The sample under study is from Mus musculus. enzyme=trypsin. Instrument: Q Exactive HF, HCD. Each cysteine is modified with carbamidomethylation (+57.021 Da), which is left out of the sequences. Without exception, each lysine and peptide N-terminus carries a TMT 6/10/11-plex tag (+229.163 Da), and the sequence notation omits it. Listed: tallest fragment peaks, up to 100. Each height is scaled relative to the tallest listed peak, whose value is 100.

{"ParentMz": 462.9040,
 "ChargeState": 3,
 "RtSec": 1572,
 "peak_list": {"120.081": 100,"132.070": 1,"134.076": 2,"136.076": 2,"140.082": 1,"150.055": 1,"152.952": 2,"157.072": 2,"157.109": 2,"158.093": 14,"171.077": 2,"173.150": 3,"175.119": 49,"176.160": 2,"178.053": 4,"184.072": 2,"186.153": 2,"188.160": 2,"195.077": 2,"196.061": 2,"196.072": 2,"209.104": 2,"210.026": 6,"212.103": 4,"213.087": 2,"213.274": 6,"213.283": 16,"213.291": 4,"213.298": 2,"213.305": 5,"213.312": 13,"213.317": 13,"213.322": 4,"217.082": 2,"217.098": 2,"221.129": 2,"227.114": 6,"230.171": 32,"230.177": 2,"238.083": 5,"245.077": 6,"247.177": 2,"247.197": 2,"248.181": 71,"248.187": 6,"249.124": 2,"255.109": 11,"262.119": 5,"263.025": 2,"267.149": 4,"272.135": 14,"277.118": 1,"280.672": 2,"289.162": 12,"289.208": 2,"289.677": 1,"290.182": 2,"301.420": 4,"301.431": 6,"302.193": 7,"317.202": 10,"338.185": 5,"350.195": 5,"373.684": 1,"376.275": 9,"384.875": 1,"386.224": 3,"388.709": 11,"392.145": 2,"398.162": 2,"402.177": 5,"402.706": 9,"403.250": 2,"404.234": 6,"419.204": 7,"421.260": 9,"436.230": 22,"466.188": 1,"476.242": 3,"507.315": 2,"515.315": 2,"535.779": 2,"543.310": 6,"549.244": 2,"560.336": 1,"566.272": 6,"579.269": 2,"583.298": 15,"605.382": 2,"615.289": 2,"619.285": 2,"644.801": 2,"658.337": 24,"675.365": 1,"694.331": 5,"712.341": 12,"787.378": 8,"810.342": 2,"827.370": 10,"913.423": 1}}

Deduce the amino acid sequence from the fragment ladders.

The precursor, m/z 462.9040 with charge state 3+, has neutral mass 1385.690 Da.

y series, read from the C-terminus, beginning at water plus a proton (19.018):
y1 175.119: +156.101 = R
y2 289.162: +114.043 = N
y3 436.230: +147.068 = F
y4 583.298: +147.068 = F
y5 712.341: +129.043 = E
y6 827.370: +115.029 = D
Gap from the last y ion to MH+: 559.33 = a gap of unknown composition

Here is the b series, read from the N-terminus and starting from a proton (1.007):
b1 317.202: +316.195 = S with the terminal +229.16
b2 404.234: +87.032 = S
b3 560.336: +156.102 = R
b4 675.365: +115.029 = D

Matched to SSRDEFFNR, 1385.689 Da calc.

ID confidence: 99%
Peak labels: 120.081 imm(F) | 157.109 y1-H2O | 158.093 y1-NH3 | 175.119 y1 | 217.082 internal-DE-CO | 230.171 whole tag | 245.077 internal-DE | 249.124 internal-EF-CO | 262.119 internal-FN | 272.135 y2-NH3 | 277.118 internal-EF | 280.672 b3++ | 289.162 y2 | 289.208 a1 | 317.202 b1 | 338.185 b4++ | 386.224 b2-H2O | 392.145 internal-DEF | 402.706 b5++ | 404.234 b2 | 419.204 y3-NH3 | 436.230 y3 | 476.242 b6++ | 543.310 b3-NH3 | 560.336 b3 | 566.272 y4-NH3 | 583.298 y4 | 658.337 b4-NH3 | 675.365 b4 | 694.331 y5-H2O | 712.341 y5 | 787.378 b5-NH3 | 810.342 y6-NH3 | 827.370 y6